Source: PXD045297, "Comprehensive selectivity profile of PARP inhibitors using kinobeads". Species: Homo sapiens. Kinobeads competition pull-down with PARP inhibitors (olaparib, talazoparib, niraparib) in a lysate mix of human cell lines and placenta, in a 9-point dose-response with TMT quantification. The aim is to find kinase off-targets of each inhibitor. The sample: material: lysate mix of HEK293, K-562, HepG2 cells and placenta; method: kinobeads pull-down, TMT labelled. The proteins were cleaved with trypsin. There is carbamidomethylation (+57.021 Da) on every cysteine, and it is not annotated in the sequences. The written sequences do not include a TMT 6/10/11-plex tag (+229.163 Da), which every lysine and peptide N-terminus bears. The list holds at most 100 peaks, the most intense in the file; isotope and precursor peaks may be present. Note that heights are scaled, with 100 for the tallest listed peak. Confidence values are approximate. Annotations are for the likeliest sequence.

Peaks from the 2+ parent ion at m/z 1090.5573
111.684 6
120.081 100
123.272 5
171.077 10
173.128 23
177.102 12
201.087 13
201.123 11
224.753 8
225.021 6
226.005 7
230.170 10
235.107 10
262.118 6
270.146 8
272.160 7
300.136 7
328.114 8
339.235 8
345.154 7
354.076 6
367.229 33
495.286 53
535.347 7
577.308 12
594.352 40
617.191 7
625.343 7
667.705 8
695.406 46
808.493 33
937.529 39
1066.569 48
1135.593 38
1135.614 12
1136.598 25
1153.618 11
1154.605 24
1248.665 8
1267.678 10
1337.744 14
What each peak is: b1 at 367.229, b2 at 495.286, b3 at 594.352, b4 at 695.406, b5 at 808.493, b6 at 937.529, b7 at 1066.569, b8 at 1153.618, b10 at 1337.744, b8-H2O at 1135.593, b9-H2O at 1248.665, b9-NH3++ at 625.343, a1 at 339.235, int. VT-CO at 173.128, int. AE at 201.087, int. VT at 201.123, int. FS at 235.107, int. GGF at 262.118, int. SLA at 272.160, immonium F at 120.081, cleaved tag at 230.170, b8-H2O iso1 at 1136.598
Rank 1: HQVTLEESLAEGGFSTVF
Est. probability: 0.99
PTMs: only the fixed ones
Calculated monoisotopic mass: 2179.1000 Da
Precursor mass error: +0.0 ppm
Explained intensity: 77%
Bonds covered: 9 of 17
Source protein: BMP-2-inducible protein kinase (BMP2K, Q9NSY1)
Protein's organism: Homo sapiens
Measured neutral mass: 2179.100 Da
Specificity: one end was not made by the enzyme
Order taken from the database: L9-A10, E11-F18